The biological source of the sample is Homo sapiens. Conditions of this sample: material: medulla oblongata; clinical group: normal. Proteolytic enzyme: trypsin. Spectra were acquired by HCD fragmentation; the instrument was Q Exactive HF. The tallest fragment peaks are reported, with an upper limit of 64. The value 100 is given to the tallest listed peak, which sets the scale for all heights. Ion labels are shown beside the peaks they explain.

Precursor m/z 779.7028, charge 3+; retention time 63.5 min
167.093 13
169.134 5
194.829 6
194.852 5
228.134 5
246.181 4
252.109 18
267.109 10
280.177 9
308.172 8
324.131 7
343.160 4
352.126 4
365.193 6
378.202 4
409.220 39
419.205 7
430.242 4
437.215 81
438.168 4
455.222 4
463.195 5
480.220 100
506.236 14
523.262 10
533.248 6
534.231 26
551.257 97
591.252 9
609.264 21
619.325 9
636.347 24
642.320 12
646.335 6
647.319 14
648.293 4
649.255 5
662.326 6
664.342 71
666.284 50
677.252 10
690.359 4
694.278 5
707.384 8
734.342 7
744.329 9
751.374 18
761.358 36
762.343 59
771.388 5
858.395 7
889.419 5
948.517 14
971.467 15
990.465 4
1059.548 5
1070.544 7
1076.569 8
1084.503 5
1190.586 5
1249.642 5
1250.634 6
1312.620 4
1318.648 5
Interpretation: not identified